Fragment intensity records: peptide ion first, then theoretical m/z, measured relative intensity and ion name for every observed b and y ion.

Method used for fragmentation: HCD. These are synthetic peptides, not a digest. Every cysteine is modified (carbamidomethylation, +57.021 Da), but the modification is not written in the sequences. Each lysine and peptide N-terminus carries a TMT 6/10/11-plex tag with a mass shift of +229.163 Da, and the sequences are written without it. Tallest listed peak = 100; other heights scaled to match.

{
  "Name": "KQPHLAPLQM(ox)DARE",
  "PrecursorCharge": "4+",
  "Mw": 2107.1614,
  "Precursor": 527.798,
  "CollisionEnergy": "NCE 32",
  "peakList": [[148.060, 7.0, "y1"], [304.162, 2.0, "y2"], [317.204, 20.0, "b4 3+"], [354.899, 19.0, "b5 3+"], [358.247, 9.0, "b2 2+"], [375.199, 21.0, "y3"], [378.578, 32.0, "b6 3+"], [383.163, 1.0, "y6 2+"], [406.773, 2.0, "b3 2+"], [410.929, 5.0, "b7 3+"], [448.624, 2.0, "b8 3+"], [475.303, 100.0, "b4 2+"], [488.232, 20.0, "y8 2+"], [490.226, 11.0, "y4"], [491.310, 3.0, "b9 3+"], [531.845, 41.0, "b5 2+"], [567.363, 89.0, "b6 2+"], [615.890, 3.0, "b7 2+"], [637.261, 15.0, "y5"], [672.432, 11.0, "b8 2+"], [715.487, 2.0, "b2"], [736.461, 2.0, "b9 2+"], [765.320, 13.0, "y6"], [878.404, 4.0, "y7"], [975.456, 7.0, "y8"], [1046.494, 1.0, "y9"]]
}

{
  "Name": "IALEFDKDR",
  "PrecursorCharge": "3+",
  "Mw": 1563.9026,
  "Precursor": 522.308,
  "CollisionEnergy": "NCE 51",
  "peakList": [[175.119, 100.0, "y1"], [290.146, 9.0, "y2"], [324.206, 10.0, "y3 2+"], [343.254, 69.0, "b1"], [381.719, 1.0, "y4 2+"], [414.291, 94.0, "b2"], [527.375, 29.0, "b3"], [647.404, 6.0, "y3"], [656.418, 15.0, "b4"], [762.431, 2.0, "y4"], [909.499, 2.0, "y5"], [918.513, 3.0, "b6"], [1038.542, 1.0, "y6"], [1222.663, 2.0, "y8"]]
}

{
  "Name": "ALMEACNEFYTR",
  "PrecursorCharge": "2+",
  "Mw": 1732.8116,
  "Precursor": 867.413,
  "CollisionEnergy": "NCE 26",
  "peakList": [[175.119, 67.0, "y1"], [276.167, 12.0, "y2"], [301.207, 97.0, "b1"], [414.291, 96.0, "b2"], [439.230, 18.0, "y3"], [545.332, 73.0, "b3"], [586.298, 81.0, "y4"], [674.374, 100.0, "b4"], [745.412, 52.0, "b5"], [905.442, 25.0, "b6"], [989.415, 24.0, "y7"], [1019.485, 18.0, "b7"], [1060.452, 95.0, "y8"], [1148.528, 98.0, "b8"], [1189.494, 81.0, "y9"], [1295.596, 50.0, "b9"], [1320.535, 87.0, "y10"], [1433.619, 88.0, "y11"], [1458.660, 30.0, "b10"], [1559.707, 27.0, "b11"]]
}

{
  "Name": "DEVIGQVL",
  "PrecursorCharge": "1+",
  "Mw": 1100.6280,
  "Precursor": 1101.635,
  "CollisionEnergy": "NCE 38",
  "peakList": [[345.197, 26.0, "b1"], [416.250, 3.0, "y4"], [474.240, 100.0, "b2"], [529.334, 2.0, "y5"], [573.308, 61.0, "b3"], [686.392, 18.0, "b4"], [743.414, 15.0, "b5"], [871.472, 13.0, "b6"], [970.541, 2.0, "b7"]]
}

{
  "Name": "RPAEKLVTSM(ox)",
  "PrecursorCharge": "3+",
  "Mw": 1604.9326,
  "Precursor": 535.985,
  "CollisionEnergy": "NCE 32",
  "peakList": [[166.053, 63.7, "y1"], [193.639, 13.2, "b1 2+"], [253.085, 37.4, "y2"], [342.206, 13.2, "b4 2+"], [354.133, 19.8, "y3"], [386.271, 13.2, "b1"], [520.834, 18.7, "b5 2+"], [577.377, 44.0, "b6 2+"], [626.911, 100.0, "b7 2+"], [677.435, 89.0, "b8 2+"], [683.404, 8.8, "b4"], [720.951, 64.8, "b9 2+"]]
}

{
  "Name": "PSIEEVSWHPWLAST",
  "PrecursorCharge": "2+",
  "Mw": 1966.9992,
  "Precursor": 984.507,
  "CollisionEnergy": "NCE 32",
  "peakList": [[527.339, 12.0, "b3"], [647.835, 95.0, "b9 2+"], [656.382, 12.0, "b4"], [674.351, 87.0, "y6"], [696.361, 23.0, "b10 2+"], [785.424, 32.0, "b5"], [789.401, 91.0, "b11 2+"], [845.943, 100.0, "b12 2+"], [881.462, 96.0, "b13 2+"], [884.493, 44.0, "b6"], [924.978, 26.0, "b14 2+"], [971.525, 64.0, "b7"], [1157.604, 53.0, "b8"], [1294.663, 84.0, "b9"]]
}

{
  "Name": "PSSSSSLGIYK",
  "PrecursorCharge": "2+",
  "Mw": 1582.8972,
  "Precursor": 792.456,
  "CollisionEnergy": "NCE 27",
  "peakList": [[376.276, 87.0, "y1"], [414.255, 27.0, "b2"], [501.287, 34.0, "b3"], [539.339, 100.0, "y2"], [588.319, 23.0, "b4"], [652.423, 19.0, "y3"], [675.351, 29.0, "b5"], [709.445, 71.0, "y4"], [762.383, 34.0, "b6"], [822.529, 31.0, "y5"], [875.467, 45.0, "b7"], [909.561, 20.0, "y6"], [932.489, 33.0, "b8"], [996.593, 25.0, "y7"], [1045.573, 45.0, "b9"], [1083.625, 18.0, "y8"], [1208.636, 34.0, "b10"]]
}